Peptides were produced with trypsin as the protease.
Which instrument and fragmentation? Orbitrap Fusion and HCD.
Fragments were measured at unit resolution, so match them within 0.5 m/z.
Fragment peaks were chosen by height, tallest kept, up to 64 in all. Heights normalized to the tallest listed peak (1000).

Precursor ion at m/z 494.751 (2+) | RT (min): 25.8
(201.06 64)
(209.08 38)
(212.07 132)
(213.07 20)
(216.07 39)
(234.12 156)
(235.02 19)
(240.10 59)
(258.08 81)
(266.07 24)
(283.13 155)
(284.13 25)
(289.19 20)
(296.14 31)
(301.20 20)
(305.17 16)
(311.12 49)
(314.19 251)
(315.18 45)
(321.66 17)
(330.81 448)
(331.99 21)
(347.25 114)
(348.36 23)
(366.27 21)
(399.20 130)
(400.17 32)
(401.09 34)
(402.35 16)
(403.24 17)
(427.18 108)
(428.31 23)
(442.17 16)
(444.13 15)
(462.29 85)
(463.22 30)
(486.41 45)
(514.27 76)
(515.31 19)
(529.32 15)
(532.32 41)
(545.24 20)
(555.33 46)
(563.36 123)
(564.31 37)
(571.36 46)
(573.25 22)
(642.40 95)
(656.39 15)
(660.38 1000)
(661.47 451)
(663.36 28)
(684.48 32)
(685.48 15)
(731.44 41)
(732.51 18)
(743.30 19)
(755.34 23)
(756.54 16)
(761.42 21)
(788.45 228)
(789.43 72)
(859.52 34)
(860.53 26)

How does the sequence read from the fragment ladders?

Charge 2+ and m/z 494.751 put the neutral mass of the precursor at 987.487 Da.

y series, read from the C-terminus, starting from water plus a proton (19.018):
y2 234.12: +215.10 = a gap (could be K/Q + S, or N + T, in either order)
y3 347.25: +113.13 = L/I
y4 462.29: +115.04 = D
y5 563.36: +101.07 = T
y6 660.38: +97.02 = P
y7 731.44: +71.06 = A
y8 788.45: +57.01 = G
y9 859.52: +71.07 = A
From the end of the y ladder to the whole peptide (MH+): 128.97 = E

We read the b series from the N-terminus, starting from a proton (1.007):
b2 201.06: +200.05 = a gap (could be A + E, or C + P, or L/I + S, or T + V, in either order)
b3 258.08: +57.02 = G
b? 755.34: +497.26 = a stretch of undetermined residues
How far from the last b ion to MH+ minus water? 215.14 = a gap (could be K/Q + S, or N + T, in either order)

Combined: EAGAPTDL<215.10>. These steps give only the mass of each gap. Leu and Ile weigh the same, so both are written L.

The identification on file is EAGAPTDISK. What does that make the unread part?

- SK: calculated 215.127, observed 215.10
Peptide mass: 987.487 Da (calculated).

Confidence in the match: 99%
Fragment annotation: {"y6": 660.38, "y6+i": 661.47, "y6^2": 330.81, "y8": 788.45, "y2": 234.12, "y5": 563.36, "y3": 347.25, "y6-H2O or b7": 642.40, "y4": 462.29, "b3": 258.08, "y8+i": 789.43, "b2": 201.06, "b3-H2O": 240.10, "b4-H2O": 311.12, "y7": 731.44, "y2-H2O": 216.07, "y5+i": 564.31, "y9": 859.52, "y4+i": 463.22, "b8": 755.34, "y7^2": 366.27, "a4": 301.20, "y7+i": 732.51}